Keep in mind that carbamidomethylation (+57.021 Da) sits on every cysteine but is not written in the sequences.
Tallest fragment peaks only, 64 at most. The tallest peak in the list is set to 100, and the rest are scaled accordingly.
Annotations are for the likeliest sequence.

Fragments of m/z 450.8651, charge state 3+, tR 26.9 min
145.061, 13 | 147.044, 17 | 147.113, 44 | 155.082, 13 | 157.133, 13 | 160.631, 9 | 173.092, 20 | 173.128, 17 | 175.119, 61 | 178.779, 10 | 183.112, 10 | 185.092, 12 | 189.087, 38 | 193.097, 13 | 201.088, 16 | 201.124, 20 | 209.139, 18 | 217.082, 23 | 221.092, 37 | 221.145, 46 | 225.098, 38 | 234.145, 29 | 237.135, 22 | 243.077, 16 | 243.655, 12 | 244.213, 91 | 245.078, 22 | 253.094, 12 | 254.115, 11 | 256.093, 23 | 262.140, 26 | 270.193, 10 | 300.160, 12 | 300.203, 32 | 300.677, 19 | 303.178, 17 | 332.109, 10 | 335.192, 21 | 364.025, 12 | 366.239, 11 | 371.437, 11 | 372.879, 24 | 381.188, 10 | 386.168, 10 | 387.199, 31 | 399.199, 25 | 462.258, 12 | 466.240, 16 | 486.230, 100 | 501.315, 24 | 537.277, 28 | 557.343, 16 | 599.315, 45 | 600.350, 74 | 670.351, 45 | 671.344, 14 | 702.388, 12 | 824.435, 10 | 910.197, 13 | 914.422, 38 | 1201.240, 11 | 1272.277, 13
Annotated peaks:
ion	m/z
y1	147.11
y2	262.14
y3	399.20
y4	486.23
y5	599.32
y5^2	300.16
y6	670.35
y8	914.42
b2	221.09
y3-18	381.19
a2	193.10
int. SED	332.11
Proposed sequence: YGSEDEAISHDK (prob. 0.99)
Mods: none; Molecular formula: C56H83N15O24; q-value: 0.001

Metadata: Species of origin: Entamoeba histolytica HM-1:IMSS. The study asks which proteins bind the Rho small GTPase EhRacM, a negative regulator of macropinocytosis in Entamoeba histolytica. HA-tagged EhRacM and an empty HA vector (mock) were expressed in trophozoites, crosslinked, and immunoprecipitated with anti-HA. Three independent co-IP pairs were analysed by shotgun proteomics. DSP crosslinking, anti-HA agarose immunoprecipitation, HA-peptide elution; SP3 cleanup, reduction/alkylation, on-bead trypsin digestion; nanoLC C18 reverse-phase, Orbitrap Fusion Lumos DDA with HCD; Mascot/Scaffold search. Conditions of this sample: strain: HM-1:IMSS; material: trophozoites; genotype: HA-EhRacM overexpression; treatment: DSP crosslinking; medium: BIS medium; extract: anti-HA co-immunoprecipitation eluate. Cleavage enzyme: trypsin. Instrument for these spectra: Orbitrap Fusion Lumos.